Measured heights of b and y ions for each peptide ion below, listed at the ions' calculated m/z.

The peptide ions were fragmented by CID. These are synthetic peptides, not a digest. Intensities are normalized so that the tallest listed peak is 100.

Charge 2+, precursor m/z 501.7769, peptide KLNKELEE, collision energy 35
148.0604 10 y1
242.1863 14 b2
242.6657 24 b4²⁺
277.1030 9 y2
307.1870 1 b5²⁺
356.2292 16 b3
363.7291 5 b6²⁺
381.1874 1 y6²⁺
390.1871 8 y3
428.2504 72 b7²⁺
437.7295 36 y7²⁺
484.3242 100 b4
519.2297 5 y4
613.3668 13 b5
647.3246 16 y5
726.4509 42 b6
761.3676 73 y6
855.4935 38 b7
874.4517 86 y7

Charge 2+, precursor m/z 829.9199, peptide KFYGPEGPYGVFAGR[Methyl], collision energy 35
246.1561 1 y2
276.1707 5 b2
317.1932 4 y3
439.2340 10 b3
440.7374 3 y8²⁺
464.2616 20 y4
469.2481 4 y9²⁺
496.2554 13 b4
548.7585 1 b10²⁺
563.3300 7 y5
582.2958 24 y11²⁺
593.3082 1 b5
610.8066 24 y12²⁺
620.3515 20 y6
671.8270 1 b12²⁺
692.3383 37 y13²⁺
722.3508 30 b6
765.8724 32 y14²⁺
779.3723 12 b7
783.4148 4 y7
876.4250 1 b8
880.4676 54 y8
937.4890 100 y9
1039.4884 7 b9
1066.5316 9 y10
1096.5098 2 b10
1163.5844 61 y11
1195.5782 11 b11
1220.6058 74 y12
1342.6466 4 b12
1383.6692 38 y13
1413.6837 4 b13
1470.7052 5 b14
1530.7375 10 y14

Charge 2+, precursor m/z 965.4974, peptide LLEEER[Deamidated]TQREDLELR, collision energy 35
288.2030 13 y2
417.2456 1 y3
485.2606 1 b4
500.7509 1 b8²⁺
530.3297 100 y4
614.3032 8 b5
643.3228 2 b10²⁺
645.3566 44 y5
658.8495 32 y10²⁺
723.3708 17 y11²⁺
757.3783 5 b12²⁺
774.3992 49 y6
787.8921 17 y12²⁺
872.4360 1 b7
878.4416 6 b14²⁺
908.9554 2 y14²⁺
930.5003 8 y7
1285.6383 10 b10
1400.6652 60 b11
1513.7493 2 b12
1642.7919 12 b13
1755.8760 6 b14

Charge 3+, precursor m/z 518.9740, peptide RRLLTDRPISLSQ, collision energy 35
147.0764 3 y1
213.6504 2 b3²⁺
234.1084 17 y2
270.1924 3 b4²⁺
320.7163 3 b5²⁺
347.1925 2 y3
378.2298 100 b6²⁺
426.2935 5 b3
434.2245 5 y4
456.2803 19 b7²⁺
458.2484 3 y8²⁺
508.7722 6 y9²⁺
539.3776 6 b4
547.3086 5 y5
561.3488 11 b9²⁺
565.3142 3 y10²⁺
604.8647 8 b10²⁺
621.8563 3 y11²⁺
640.4253 13 b5
644.3614 14 y6
661.4068 48 b11²⁺
699.9068 8 y12²⁺
704.9228 36 b12²⁺
755.4523 10 b6
800.4625 43 y7

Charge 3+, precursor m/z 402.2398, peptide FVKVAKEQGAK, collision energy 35
147.1128 2 y1
218.1499 1 y2
247.1441 6 b2
275.1714 3 y3
330.6874 3 y6²⁺
337.2234 1 b6²⁺
366.2060 8 y7²⁺
375.2391 3 b3
415.7402 11 y8²⁺
465.7740 2 b8²⁺
474.3075 5 b4
479.7876 100 y9²⁺
494.2847 12 b9²⁺
529.3218 12 y10²⁺
529.8033 16 b10²⁺
532.2725 9 y5
545.3446 5 b5
660.3675 2 y6
673.4396 1 b6
731.4046 6 y7
830.4730 5 y8

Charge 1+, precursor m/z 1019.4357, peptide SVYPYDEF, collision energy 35
610.2871 1 b5
670.2719 100 y5
725.3141 4 b6
833.3352 44 y6
854.3567 18 b7

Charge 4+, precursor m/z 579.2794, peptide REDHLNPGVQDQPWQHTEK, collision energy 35
255.7928 2 b6³⁺
257.6346 2 y4²⁺
269.6221 8 b4²⁺
276.1554 1 y2
286.1510 2 b2
326.1641 9 b5²⁺
377.2031 4 y3
383.1855 45 b6²⁺
401.1779 7 b3
421.2022 5 b11³⁺
431.7119 2 b7²⁺
432.8704 1 y10³⁺
460.2227 16 b8²⁺
463.2299 40 y7²⁺
465.8932 2 y11³⁺
496.2393 16 b13³⁺
509.7569 41 b9²⁺
514.2620 8 y4
517.2513 25 y13³⁺
527.2593 37 y8²⁺
538.2368 26 b4
555.2656 5 y14³⁺
558.2657 6 b14³⁺
573.7861 3 b10²⁺
631.2996 100 b11²⁺
642.3206 7 y5
646.6382 4 b16³⁺
648.8020 2 y10²⁺
651.3209 14 b5
676.9890 3 y17³⁺
680.3208 3 b17³⁺
695.3289 31 b12²⁺
698.3362 3 y11²⁺
720.0031 1 y18³⁺
723.3350 5 b18³⁺
726.8469 8 y12²⁺
743.8553 1 b13²⁺
765.3638 35 b6
775.3734 73 y13²⁺
828.3999 6 y6
832.3948 19 y14²⁺
925.4526 27 y7
1018.5065 3 b9
1019.9775 2 b17²⁺
1053.5112 1 y8
1168.5382 1 y9

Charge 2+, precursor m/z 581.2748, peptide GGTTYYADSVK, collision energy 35
216.0979 7 b3
246.1812 17 y2
317.1456 17 b4
333.2133 30 y3
423.2056 3 y7²⁺
448.2402 20 y4
473.7295 7 y8²⁺
480.2089 40 b5
519.2773 43 y5
524.2533 33 y9²⁺
552.7640 33 y10²⁺
643.2722 13 b6
682.3406 100 y6
714.3093 10 b7
829.3363 30 b8
845.4039 73 y7
916.3683 13 b9
946.4517 27 y8
1015.4367 23 b10

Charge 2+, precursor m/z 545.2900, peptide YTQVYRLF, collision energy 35
166.0863 27 y1
265.1183 30 b2
279.1703 20 y2
299.6710 5 y4²⁺
349.2052 5 y5²⁺
393.1768 17 b3
406.2085 8 b6²⁺
413.2345 22 y6²⁺
435.2714 14 y3
462.7505 77 b7²⁺
463.7584 100 y7²⁺
492.2453 30 b4
598.3348 46 y4
655.3086 10 b5
697.4032 24 y5
811.4097 27 b6
825.4617 29 y6
924.4938 53 b7
926.5094 7 y7

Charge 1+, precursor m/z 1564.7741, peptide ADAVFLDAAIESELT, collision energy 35
617.3293 2 b6
732.3563 2 b7
803.3934 6 b8
833.4251 2 y8
874.4305 22 b9
987.5146 30 b10
1061.5361 2 y10
1116.5571 45 b11
1203.5892 13 b12
1208.6045 2 y11
1332.6318 47 b13
1445.7158 100 b14

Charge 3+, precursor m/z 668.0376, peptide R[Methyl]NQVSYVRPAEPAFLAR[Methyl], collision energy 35
189.1346 3 y1
260.1717 1 y2
285.1670 1 b2
344.7107 3 y6²⁺
373.2558 3 y3
413.2256 3 b3
493.2769 7 y9²⁺
509.2831 47 b8²⁺
512.2939 4 b4
520.3242 4 y4
571.3275 5 y10²⁺
591.3613 6 y5
593.3280 8 b10²⁺
599.3260 7 b5
620.8617 5 y11²⁺
657.8493 100 b11²⁺
688.4141 54 y6
702.3933 5 y12²⁺
706.3757 2 b12²⁺
741.8942 22 b13²⁺
745.9094 9 y13²⁺
762.3893 14 b6
795.4435 12 y14²⁺
815.4285 38 b14²⁺
817.4567 8 y7
859.4728 12 y15²⁺
861.4577 14 b7
871.9705 35 b15²⁺
888.4938 5 y8
907.4890 84 b16²⁺
916.4943 46 y16²⁺
985.5466 70 y9
1017.5588 1 b8